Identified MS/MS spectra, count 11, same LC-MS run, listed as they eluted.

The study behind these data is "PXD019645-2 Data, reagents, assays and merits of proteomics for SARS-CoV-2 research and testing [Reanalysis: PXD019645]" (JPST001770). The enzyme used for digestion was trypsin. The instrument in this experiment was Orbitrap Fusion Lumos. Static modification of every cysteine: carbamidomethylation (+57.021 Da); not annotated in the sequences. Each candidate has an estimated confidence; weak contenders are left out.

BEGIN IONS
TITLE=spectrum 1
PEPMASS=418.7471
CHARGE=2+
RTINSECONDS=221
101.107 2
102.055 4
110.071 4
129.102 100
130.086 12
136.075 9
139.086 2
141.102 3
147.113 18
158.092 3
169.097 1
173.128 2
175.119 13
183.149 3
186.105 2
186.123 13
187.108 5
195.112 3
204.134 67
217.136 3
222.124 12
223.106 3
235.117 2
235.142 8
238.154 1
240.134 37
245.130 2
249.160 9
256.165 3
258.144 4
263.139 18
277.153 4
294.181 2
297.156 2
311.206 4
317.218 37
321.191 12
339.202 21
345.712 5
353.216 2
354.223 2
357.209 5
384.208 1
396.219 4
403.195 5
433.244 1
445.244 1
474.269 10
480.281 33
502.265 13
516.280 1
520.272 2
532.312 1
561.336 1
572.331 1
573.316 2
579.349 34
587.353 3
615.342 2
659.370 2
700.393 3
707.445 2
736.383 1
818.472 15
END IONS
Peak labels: 101.107 K immonium, 102.055 a_1, 129.102 y_1-H2O, 130.086 y_1-NH3, 136.075 Y immonium, 147.113 y_1, 186.123 y_2-H2O, 187.108 y_2-NH3, 204.134 y_2, 235.142 int VY-CO, 240.134 b_2-H2O, 249.160 int YI-CO, 258.144 b_2, 263.139 int VY, 277.153 int YI, 317.218 y_3, 339.202 b_3-H2O, 345.712 y_6-NH3^2, 354.223 y_6^2, 357.209 b_3, 433.244 int VYIG, 480.281 y_4, 502.265 b_4-H2O, 520.272 b_4, 579.349 y_5, 707.445 y_6
Best match: EKVYIGK [very high, 99%]
Calculated mass: 835.4804 Da

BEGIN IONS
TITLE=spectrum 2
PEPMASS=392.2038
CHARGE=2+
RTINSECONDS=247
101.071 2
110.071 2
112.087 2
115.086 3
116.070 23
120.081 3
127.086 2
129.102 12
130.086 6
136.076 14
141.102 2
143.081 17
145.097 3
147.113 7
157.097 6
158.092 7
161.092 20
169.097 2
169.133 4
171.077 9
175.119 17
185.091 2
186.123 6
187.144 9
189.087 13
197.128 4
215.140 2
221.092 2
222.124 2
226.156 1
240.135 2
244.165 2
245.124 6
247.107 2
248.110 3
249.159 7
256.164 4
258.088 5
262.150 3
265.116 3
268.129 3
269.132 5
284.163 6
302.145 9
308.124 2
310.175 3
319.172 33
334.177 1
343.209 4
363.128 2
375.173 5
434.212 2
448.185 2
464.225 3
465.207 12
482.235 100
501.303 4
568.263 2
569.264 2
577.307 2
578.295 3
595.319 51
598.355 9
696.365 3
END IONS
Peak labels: 112.087 R-NH3 immonium, 136.076 Y immonium, 158.092 y_1-NH3, 161.092 a_2, 171.077 b_2-H2O, 175.119 y_1, 187.144 int TI-CO, 189.087 b_2, 197.128 int TI-H2O, 215.140 int TI, 221.092 int YG, 245.124 y_2-NH3, 262.150 y_2, 284.163 b_3-H2O, 302.145 y_3-NH3, 308.124 int YGS, 319.172 y_3, 334.177 int IYG, 464.225 y_4-H2O, 465.207 y_4-NH3, 482.235 y_4, 577.307 y_5-H2O, 578.295 y_5-NH3, 595.319 y_5, 696.365 y_6
Best match: STIYGSR [very high, 99%]
Calculated mass: 782.3923 Da

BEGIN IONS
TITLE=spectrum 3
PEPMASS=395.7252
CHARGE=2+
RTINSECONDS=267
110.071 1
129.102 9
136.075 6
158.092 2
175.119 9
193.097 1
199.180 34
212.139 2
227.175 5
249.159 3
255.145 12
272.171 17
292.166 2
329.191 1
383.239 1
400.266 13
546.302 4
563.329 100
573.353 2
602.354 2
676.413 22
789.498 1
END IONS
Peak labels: 158.092 y_1-NH3, 175.119 y_1, 602.354 y_5
Best match: TSSVQLR [high, 90%]
Calculated mass: 789.4345 Da

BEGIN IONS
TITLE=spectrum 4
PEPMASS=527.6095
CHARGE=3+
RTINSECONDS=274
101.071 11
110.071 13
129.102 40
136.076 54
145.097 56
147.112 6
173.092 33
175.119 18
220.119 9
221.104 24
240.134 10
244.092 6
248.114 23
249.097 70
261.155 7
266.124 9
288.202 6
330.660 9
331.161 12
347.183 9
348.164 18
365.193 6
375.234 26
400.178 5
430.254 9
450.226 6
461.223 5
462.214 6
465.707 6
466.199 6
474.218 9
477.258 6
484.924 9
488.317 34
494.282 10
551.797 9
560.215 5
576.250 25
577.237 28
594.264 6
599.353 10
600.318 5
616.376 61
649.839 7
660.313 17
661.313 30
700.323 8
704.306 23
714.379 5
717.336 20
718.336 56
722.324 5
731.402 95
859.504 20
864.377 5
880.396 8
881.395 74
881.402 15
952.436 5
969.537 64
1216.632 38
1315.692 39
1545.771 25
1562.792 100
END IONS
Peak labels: 101.071 a_1, 110.071 H immonium, 175.119 y_1, 244.092 int DQ, 248.114 b_2-H2O, 249.097 b_2-NH3, 266.124 b_2, 288.202 y_2, 347.183 b_3-H2O, 348.164 b_3-NH3, 365.193 b_3, 375.234 y_3, 430.254 y_7^2, 461.223 b_4-H2O, 462.214 b_4-NH3, 474.218 b_8-H2O^2, 484.924 y_12^3, 488.317 y_4, 494.282 y_8^2, 551.797 y_9^2, 576.250 b_5-H2O, 577.237 b_5-NH3, 594.264 b_5, 599.353 y_5-NH3, 616.376 y_5, 649.839 y_11-NH3^2, 704.306 b_6-H2O, 714.379 y_6-NH3, 722.324 b_6, 731.402 y_6, 859.504 y_7, 969.537 y_8-H2O, 1216.632 y_10, 1315.692 y_11
Best match: QHVNDQKDQLSLR [very high, 99%]
Calculated mass: 1579.8067 Da

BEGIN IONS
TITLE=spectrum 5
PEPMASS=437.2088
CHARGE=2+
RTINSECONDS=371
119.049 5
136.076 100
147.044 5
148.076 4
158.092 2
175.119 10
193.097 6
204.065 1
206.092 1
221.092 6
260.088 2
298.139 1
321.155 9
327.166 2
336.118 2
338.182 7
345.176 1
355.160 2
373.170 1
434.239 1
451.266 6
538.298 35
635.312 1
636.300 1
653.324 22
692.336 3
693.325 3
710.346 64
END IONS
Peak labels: 136.076 Y immonium, 158.092 y_1-NH3, 175.119 y_1, 193.097 a_2, 221.092 b_2, 260.088 int GDS, 321.155 y_2-NH3, 327.166 y_5^2, 336.118 b_3, 338.182 y_2, 373.170 int GDSL, 434.239 y_3-NH3, 451.266 y_3, 538.298 y_4, 635.312 y_5-H2O, 636.300 y_5-NH3, 653.324 y_5, 692.336 y_6-H2O, 693.325 y_6-NH3, 710.346 y_6
Best match: YGDSLYR [very high, 99%]
Calculated mass: 872.4028 Da

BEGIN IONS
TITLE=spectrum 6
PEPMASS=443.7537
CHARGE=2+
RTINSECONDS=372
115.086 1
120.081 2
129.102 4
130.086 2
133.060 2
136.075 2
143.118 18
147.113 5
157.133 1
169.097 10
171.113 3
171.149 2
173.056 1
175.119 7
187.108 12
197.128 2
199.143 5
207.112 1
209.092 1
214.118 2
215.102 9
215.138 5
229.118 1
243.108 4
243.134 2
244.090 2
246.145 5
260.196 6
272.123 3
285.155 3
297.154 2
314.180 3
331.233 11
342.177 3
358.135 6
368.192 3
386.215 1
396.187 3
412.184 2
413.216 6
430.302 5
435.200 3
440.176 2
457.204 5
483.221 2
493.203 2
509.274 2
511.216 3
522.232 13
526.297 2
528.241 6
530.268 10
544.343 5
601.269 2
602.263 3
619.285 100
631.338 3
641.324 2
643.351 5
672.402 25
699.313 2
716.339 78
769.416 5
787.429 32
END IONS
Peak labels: 129.102 y_1-H2O, 130.086 y_1-NH3, 147.113 y_1, 187.108 a_2, 215.102 b_2, 243.108 int GAN, 244.090 int DGA, 260.196 y_2, 272.123 b_3, 285.155 int ANV, 331.233 y_3, 342.177 int GANV, 358.135 int DGAN, 430.302 y_4, 440.176 b_5-NH3, 457.204 b_5, 544.343 y_5, 672.402 y_7, 769.416 y_8-H2O, 787.429 y_8
Best match: VDGANVALK [very high, 99%]
Calculated mass: 885.4920 Da

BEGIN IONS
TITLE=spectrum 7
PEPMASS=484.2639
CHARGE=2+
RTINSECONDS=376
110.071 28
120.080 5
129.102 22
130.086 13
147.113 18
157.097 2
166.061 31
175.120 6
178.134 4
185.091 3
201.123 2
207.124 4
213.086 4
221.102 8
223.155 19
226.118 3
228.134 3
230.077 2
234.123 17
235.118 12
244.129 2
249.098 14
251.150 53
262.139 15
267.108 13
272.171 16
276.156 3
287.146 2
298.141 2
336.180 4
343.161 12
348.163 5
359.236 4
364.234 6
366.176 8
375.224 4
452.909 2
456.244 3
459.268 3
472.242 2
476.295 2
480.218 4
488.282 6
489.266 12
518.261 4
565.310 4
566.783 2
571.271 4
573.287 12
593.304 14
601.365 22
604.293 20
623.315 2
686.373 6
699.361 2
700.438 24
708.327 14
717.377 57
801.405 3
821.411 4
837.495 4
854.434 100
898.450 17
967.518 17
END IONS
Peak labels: 110.071 H immonium, 129.102 y_1-H2O, 130.086 y_1-NH3, 147.113 y_1, 223.155 a_2, 228.134 int NL, 230.077 int DN, 244.129 y_2-H2O, 251.150 b_2, 262.139 y_2, 343.161 int LDN, 364.234 b_3, 366.176 int HLD, 375.224 y_3, 456.244 int LDNL, 472.242 y_4-NH3, 480.218 int HLDN, 489.266 y_4, 565.310 a_5, 593.304 b_5, 604.293 y_5, 699.361 y_6-H2O, 717.377 y_6, 821.411 b_7, 854.434 y_7, 967.518 prec
Best match: IHLDNLDK [very high, 99%]
Calculated mass: 966.5134 Da

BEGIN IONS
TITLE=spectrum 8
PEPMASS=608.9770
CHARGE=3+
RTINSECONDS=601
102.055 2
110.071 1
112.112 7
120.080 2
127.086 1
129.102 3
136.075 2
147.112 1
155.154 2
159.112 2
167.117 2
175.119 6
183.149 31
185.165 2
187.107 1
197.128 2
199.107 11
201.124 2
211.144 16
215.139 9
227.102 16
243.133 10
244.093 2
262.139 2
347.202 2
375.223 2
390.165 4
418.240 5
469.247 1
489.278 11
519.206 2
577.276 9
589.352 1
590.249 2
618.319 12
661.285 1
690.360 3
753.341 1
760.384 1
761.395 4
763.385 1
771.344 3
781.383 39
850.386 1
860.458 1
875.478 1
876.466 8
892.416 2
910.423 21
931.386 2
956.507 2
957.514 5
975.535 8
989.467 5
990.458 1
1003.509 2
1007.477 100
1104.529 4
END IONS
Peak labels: 102.055 E immonium, 175.119 y_1, 211.144 b_2-NH3, 577.276 y_5, 690.360 y_6, 753.341 b_7-H2O, 761.395 y_7, 771.344 b_7, 850.386 b_8-H2O, 860.458 y_8, 957.514 y_9
Best match: VKDEPDSPPVALGMVDR [high, 90%]
Calculated mass: 1823.9087 Da

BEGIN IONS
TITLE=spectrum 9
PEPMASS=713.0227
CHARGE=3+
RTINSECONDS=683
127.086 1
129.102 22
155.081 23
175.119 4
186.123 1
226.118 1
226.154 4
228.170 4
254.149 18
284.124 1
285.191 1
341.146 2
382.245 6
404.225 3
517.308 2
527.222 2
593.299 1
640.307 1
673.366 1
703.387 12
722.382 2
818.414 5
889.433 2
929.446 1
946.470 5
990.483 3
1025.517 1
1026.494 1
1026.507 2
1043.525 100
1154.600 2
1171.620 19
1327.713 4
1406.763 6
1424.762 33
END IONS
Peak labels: 175.119 y_1, 593.299 b_5, 673.366 y_5, 889.433 y_7, 990.483 y_8
Best match: DHNLLGTPGEITSEELQQR [high, 90%]
Calculated mass: 2136.0447 Da

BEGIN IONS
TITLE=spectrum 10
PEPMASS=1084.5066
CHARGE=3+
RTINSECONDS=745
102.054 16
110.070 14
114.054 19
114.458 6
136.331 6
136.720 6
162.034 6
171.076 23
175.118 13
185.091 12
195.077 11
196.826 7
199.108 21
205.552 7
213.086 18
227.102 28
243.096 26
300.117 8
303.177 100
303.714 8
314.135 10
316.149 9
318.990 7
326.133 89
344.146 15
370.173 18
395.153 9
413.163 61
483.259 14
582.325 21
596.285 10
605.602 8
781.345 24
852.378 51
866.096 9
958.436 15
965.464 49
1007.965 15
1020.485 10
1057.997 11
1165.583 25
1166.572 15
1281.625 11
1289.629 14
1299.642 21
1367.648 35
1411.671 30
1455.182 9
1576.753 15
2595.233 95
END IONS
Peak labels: 102.054 E immonium, 110.070 H immonium, 114.054 b_1, 175.118 y_1, 185.091 int SP, 199.108 int PE-CO, 227.102 int PE, 243.096 b_2, 303.177 y_2, 314.135 int SPE, 316.149 a_3, 326.133 b_3-H2O, 344.146 b_3, 370.173 int PSGQ, 413.163 b_4-H2O, 582.325 int PSGQLV, 781.345 y_6, 852.378 y_7, 965.464 y_8, 1165.583 y_10, 1367.648 y_12, 2595.233 y_24
Best match: (ac)-AETSPEPSGQLVVHSDAHSDTVLASFEDQR [high, 90%]
Calculated mass: 3250.5014 Da

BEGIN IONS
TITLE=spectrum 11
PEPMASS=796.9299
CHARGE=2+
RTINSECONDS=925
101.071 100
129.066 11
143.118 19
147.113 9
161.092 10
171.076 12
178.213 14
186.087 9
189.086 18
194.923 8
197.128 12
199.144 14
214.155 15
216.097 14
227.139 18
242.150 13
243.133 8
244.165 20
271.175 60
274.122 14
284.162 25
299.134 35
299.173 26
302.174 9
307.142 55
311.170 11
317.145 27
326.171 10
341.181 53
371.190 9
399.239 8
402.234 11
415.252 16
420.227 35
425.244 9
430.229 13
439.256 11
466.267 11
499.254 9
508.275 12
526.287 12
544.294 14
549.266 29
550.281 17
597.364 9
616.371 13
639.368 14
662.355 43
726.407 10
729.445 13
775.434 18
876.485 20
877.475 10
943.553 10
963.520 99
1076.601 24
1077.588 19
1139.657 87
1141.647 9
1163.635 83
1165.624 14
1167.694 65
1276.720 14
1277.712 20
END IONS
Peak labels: 101.071 Q immonium, 147.113 y_1, 161.092 a_2, 171.076 b_2-H2O, 189.086 b_2, 299.134 b_3-H2O, 307.142 y_2, 317.145 b_3, 402.234 a_4, 415.252 int ISTL, 420.227 y_3, 430.229 b_4, 499.254 b_5-H2O, 549.266 y_4, 662.355 y_5, 775.434 y_6, 876.485 y_7, 963.520 y_8, 1076.601 y_9, 1163.635 y_10, 1276.720 y_11
Best match: TSQLSISTLLELCK [very high, 99%]
Calculated mass: 1591.8491 Da